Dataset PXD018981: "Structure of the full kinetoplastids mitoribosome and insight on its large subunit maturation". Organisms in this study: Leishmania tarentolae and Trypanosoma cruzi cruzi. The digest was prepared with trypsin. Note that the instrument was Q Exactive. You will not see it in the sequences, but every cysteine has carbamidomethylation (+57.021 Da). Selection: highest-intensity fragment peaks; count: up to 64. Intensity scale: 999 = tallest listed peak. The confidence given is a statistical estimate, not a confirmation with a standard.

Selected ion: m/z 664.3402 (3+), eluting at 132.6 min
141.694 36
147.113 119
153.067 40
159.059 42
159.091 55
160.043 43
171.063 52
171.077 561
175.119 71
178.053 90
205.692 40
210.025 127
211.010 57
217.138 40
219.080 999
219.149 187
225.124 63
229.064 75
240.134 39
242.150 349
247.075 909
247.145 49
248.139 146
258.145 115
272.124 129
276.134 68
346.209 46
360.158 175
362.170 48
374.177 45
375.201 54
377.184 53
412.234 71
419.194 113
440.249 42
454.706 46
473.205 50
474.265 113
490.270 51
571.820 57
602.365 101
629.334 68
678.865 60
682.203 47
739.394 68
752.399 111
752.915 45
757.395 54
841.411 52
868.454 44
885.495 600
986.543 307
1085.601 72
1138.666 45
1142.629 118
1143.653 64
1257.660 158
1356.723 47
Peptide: DMLQFVDGVTPWKQAQK - very high, 99%
Matched intensity: 73%; Bonds covered: 13 of 16; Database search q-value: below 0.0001; Protein: Uncharacterized protein (LtaPh_2719700, A0A640KKQ5); Residues whose order the peaks leave open: D1-M2, P11-W12, A15-Q16
Matched peaks:
147.113 → y1
159.091 → immonium W
219.080 → a2
219.149 → int(FV-CO)
229.064 → b2-H2O
242.150 → int(LQ)
247.075 → b2
247.145 → int(FV)
248.139 → int(QF-CO)
258.145 → y2-NH3
272.124 → int(VDG)
276.134 → int(QF)
346.209 → y3
360.158 → b3
362.170 → int(FVD)
375.201 → int(QFV)
412.234 → int(PWK)
419.194 → int(FVDG)
474.265 → y4
571.820 → y10 2+
602.365 → y5
629.334 → y11 2+
678.865 → y12 2+
752.399 → y13 2+
885.495 → y7
986.543 → y8
1085.601 → y9
1142.629 → y10
1257.660 → y11
1356.723 → y12